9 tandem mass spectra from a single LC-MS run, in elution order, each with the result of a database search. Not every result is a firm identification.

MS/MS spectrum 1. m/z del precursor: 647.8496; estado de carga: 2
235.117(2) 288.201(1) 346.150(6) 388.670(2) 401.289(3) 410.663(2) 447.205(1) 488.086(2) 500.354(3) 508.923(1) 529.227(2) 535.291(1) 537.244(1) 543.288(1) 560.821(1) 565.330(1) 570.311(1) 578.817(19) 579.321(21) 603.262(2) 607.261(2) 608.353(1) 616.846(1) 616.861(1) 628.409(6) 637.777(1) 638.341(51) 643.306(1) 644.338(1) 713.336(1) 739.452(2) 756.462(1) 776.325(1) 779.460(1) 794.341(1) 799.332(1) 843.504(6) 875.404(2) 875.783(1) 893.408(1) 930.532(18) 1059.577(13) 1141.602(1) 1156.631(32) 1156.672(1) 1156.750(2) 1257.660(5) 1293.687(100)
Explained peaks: 288.201 is y2 +LR, 401.289 is y3 +I, 500.354 is y4 +V, 628.409 is y5 +Q, 756.462 is y6 +Q, 843.504 is y7 +S, 930.532 is y8 +S, 1059.577 is y9 +E, 1156.631 is y10 +P, 578.817 is y10++, 235.117 is b2 +HP, 794.341 is b7, 893.408 is b8 +V, 447.205 is b8++, 739.452 is y6-NH3, 570.311 is y10-NH3++, 346.150 is b3-H2O, 776.325 is b7-H2O, 388.670 is b7-H2O++, 875.404 is b8-H2O, 638.341 is precursor-H2O++, 1293.687 is precursor, 529.227 is int(PESSQ), 579.321 is y10++ isotope
Match: HPESSQQVILR at M+1
Estimated confidence: probable
Modifications: none | Molecular formula: C55H92N18O18 | Order not shown by the fragments: L10-R11

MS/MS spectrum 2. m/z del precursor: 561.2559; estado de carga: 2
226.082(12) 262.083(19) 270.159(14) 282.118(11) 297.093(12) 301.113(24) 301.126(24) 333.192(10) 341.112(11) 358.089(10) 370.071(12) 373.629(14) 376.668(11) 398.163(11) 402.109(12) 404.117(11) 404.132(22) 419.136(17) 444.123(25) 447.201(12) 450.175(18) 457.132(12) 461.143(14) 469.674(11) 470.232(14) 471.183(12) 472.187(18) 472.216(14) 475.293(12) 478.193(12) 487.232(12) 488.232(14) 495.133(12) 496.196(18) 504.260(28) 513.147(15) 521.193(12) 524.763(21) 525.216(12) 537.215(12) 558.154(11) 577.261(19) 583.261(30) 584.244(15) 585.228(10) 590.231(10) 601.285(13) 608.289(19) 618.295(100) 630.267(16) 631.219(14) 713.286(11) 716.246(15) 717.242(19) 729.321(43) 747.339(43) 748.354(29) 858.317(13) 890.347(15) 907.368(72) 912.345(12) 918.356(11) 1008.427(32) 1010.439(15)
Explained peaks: 333.192 is y2 +WK, 504.260 is y4 +GN, 618.295 is y5 +N, 747.339 is y6 +E, 907.368 is y7 +C(cam), 1008.427 is y8 +T, 487.232 is y4-NH3, 729.321 is y6-H2O, 890.347 is y7-NH3, 496.196 is y8-NH3++, 301.113 is int(ENG), 461.143 is int(C(cam)ENG)
Match: LTC(cam)ENGNWK
Estimated confidence: probable
Modifications: carbamidomethylation on C3 | Molecular formula: C47H72N14O16S | Mass error: +0.1 ppm | Order not shown by the fragments: G6-N7, W8-K9

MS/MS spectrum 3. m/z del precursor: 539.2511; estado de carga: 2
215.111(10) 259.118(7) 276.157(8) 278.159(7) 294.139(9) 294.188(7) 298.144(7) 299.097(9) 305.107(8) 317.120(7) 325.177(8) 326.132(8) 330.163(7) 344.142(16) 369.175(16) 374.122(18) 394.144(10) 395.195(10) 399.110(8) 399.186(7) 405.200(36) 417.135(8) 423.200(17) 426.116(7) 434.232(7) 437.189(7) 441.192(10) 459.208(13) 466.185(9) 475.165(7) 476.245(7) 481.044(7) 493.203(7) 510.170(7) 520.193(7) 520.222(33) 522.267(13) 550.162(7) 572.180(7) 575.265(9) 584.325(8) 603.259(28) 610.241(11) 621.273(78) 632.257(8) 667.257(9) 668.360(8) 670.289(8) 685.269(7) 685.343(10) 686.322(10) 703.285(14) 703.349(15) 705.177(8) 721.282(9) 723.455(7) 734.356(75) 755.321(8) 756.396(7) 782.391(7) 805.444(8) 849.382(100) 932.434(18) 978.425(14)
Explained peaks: 276.157 is y2 +EK, 405.200 is y3 +E, 520.222 is y4 +D, 621.273 is y5 +T, 734.356 is y6 +L, 849.382 is y7 +D, 978.425 is y8 +E, 344.142 is b3 +VED, 603.259 is y5-H2O, 326.132 is b3-H2O, 330.163 is int(DLT), 374.122 is int(DEE), 459.208 is int(EDLT), 475.165 is int(TDEE)
Match: VEDLTDEEK
Estimated confidence: secure
Modifications: none | Molecular formula: C44H72N10O21 | Mass error: +0.3 ppm | Order not shown by the fragments: E8-K9

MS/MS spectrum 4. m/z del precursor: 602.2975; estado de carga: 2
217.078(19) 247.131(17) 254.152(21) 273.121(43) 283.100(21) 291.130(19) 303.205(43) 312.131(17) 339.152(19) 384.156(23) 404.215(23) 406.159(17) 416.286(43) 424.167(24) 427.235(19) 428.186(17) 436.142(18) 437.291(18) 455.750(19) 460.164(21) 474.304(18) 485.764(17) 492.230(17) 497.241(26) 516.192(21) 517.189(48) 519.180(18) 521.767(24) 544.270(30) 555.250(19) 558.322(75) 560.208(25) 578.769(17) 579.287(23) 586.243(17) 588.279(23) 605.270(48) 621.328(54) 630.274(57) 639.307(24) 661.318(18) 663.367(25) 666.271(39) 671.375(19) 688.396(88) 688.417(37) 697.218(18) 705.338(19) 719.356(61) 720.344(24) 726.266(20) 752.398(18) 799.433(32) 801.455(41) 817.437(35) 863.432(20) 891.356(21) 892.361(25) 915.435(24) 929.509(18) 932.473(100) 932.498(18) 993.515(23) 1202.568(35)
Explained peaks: 303.205 is y3 +VGK, 416.286 is y4 +L, 688.396 is y7 +SGQ, 817.437 is y8 +E, 932.473 is y9 +D, 516.192 is b5, 671.375 is y7-NH3, 799.433 is y8-H2O, 915.435 is y9-NH3, 273.121 is int(SGQ)
Match: DGVDESGQLVGK
Estimated confidence: probable
Modifications: none | Molecular formula: C49H82N14O21 | Mass error: +2.1 ppm | Order not shown by the fragments: D1-V3, S6-Q8, V10-K12

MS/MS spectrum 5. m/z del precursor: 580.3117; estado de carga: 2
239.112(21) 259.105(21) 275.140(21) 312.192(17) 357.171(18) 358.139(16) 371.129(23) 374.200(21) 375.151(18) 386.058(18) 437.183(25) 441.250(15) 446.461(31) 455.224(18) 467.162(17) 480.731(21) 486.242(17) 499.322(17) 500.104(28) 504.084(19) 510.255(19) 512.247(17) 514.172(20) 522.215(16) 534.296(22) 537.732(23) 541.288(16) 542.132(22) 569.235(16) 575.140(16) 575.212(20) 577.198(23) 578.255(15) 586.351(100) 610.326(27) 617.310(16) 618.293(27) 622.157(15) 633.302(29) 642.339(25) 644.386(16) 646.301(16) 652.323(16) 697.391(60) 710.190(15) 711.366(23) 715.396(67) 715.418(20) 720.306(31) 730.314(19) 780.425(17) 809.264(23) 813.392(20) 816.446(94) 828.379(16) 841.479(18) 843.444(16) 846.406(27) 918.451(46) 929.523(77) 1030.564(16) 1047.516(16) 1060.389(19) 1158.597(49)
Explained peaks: 499.322 is y5, 586.351 is y6 +S, 715.396 is y7 +E, 816.446 is y8 +T, 929.523 is y9 +L, 1030.564 is y10 +T, 697.391 is y7-H2O, 375.151 is int(TESG)
Match: ETLTESGPVVK
Estimated confidence: probable
Modifications: none | Molecular formula: C50H86N12O19 | Mass error: -3.8 ppm | Order not shown by the fragments: G7-K11

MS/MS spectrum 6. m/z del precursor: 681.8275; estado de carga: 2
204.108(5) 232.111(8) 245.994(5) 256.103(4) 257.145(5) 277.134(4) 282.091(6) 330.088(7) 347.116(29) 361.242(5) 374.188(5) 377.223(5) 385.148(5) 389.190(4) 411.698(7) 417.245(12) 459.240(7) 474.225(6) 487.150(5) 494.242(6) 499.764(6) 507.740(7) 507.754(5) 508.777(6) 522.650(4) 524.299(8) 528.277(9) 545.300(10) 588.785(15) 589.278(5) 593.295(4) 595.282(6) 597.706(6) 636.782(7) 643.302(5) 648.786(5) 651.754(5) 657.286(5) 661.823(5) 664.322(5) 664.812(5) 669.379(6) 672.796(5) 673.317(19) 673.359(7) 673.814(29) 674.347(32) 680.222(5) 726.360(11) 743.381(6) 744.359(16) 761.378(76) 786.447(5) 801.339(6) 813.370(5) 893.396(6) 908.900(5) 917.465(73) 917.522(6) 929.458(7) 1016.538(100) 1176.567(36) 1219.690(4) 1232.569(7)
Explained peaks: no ion series assigned
Match: unknown

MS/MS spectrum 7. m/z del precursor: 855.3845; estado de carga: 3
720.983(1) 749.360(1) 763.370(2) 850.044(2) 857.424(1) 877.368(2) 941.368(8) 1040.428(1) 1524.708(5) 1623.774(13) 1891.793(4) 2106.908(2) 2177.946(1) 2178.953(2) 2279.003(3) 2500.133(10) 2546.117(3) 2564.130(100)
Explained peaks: 941.368 is y7, 1040.428 is y8 +V, 1891.793 is y16, 2106.908 is y18 +SK, 2177.946 is y19 +A, 2279.003 is y20 +T, 1524.708 is b15, 1623.774 is b16 +V, 877.368 is y7-CH4SO, 2564.130 is precursor, 2178.953 is y19 isotope
Match: DGITASKPEGTGWSHVPM(ox)C(cam)MQMK
Estimated confidence: outside chance
Not ruled out: DGITASKPEGTGWSHVPMC(cam)M(ox)QMK (outside chance); DGITASKPEGTGWSHVPMC(cam)MQM(ox)K (outside chance)
The doubt is over which residue is modified.

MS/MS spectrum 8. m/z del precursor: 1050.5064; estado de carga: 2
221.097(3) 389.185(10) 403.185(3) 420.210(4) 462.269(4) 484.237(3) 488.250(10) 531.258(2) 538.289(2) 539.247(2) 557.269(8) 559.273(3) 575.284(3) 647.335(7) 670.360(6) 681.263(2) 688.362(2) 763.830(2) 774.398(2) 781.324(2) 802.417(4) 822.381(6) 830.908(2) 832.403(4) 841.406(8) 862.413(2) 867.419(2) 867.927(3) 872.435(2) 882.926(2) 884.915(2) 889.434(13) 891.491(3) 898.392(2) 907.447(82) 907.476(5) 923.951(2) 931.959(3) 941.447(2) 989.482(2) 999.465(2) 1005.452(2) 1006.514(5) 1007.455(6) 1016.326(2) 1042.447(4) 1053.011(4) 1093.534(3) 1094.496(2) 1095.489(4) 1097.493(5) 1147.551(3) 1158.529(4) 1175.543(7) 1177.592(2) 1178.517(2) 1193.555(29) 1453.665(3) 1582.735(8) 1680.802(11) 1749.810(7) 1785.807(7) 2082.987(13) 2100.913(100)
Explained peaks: no ion series assigned
Match: unidentified

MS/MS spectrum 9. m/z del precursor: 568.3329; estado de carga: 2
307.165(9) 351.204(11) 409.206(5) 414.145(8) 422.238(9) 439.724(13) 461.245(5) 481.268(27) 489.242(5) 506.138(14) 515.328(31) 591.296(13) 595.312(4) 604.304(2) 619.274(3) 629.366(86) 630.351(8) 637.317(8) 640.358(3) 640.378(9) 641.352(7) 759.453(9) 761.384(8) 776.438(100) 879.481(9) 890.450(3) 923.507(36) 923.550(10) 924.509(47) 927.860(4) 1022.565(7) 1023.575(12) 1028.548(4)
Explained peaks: 515.328 is y4, 629.366 is y5 +N, 776.438 is y6 +F, 923.507 is y7 +F, 1022.565 is y8 +V, 604.304 is b5-NH3, 489.242 is int(FNNL)
Match: LVFFNNLLR
Estimated confidence: probable
Modifications: none | Molecular formula: C55H86N14O12 | Mass error: -3.3 ppm | Order not shown by the fragments: N6-R9

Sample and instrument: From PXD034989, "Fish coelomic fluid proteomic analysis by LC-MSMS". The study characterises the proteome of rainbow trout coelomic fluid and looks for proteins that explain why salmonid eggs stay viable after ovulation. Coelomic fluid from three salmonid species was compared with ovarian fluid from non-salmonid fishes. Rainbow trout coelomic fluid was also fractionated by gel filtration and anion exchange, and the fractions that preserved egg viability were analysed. Digestion: trypsin. The mass spectrometer was timsTOF Pro.